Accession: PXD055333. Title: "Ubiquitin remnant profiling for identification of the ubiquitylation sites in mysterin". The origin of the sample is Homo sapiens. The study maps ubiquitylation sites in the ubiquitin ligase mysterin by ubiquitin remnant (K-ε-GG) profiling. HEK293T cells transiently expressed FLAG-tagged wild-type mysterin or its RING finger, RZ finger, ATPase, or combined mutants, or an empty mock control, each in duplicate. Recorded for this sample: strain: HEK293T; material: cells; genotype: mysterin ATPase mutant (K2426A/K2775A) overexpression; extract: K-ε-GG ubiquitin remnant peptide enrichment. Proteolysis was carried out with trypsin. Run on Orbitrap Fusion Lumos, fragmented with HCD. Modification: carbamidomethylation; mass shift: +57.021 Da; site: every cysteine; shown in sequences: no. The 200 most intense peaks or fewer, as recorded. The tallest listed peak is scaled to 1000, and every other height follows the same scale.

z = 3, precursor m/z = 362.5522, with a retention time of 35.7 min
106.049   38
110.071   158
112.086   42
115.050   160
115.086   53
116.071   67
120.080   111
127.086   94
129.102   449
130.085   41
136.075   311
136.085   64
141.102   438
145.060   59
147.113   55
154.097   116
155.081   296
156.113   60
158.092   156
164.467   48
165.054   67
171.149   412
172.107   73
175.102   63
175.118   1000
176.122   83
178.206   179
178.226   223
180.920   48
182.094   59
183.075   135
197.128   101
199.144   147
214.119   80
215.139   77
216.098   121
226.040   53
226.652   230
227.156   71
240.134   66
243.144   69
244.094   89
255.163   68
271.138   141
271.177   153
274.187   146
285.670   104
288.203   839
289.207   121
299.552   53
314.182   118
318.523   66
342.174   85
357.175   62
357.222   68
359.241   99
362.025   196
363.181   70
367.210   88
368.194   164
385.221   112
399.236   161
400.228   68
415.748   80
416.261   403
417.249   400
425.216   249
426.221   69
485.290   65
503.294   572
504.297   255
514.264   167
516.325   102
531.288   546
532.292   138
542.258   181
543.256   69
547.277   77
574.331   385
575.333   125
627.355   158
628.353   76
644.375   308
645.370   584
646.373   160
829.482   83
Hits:
1. VVK[GG]AASGALR: 0.99
Mods: a diglycine remnant of ubiquitin on K3
Formula: C46H84N16O14
Calculated monoisotopic mass: 1084.6353 Da
Precursor mass error: -0.5 ppm
Share of listed intensity explained: 44%
Bonds covered: 8 of 9
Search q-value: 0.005
Precursor neutral mass: 1084.635 Da
Stretches of unproven order: none
Annotated peaks: 112.086 -> immonium R-NH3 | 145.060 -> internal SG | 158.092 -> y1-NH3 | 171.149 -> a2 | 175.118 -> y1 | 176.122 -> y1+i | 199.144 -> b2 | 216.098 -> internal ASG | 243.144 -> y5-H2O^2 | 271.177 -> y2-NH3 | 288.203 -> y2 | 289.207 -> y2+i | 314.182 -> y7-H2O^2 | 359.241 -> y3 | 385.221 -> internal K[GG]AA | 399.236 -> y4-NH3 | 416.261 -> y4 | 503.294 -> y5 | 504.297 -> y5+i | 574.331 -> y6 | 575.333 -> y6+i | 627.355 -> y7-H2O | 628.353 -> y7-H2O+i | 645.370 -> y7 | 646.373 -> y7+i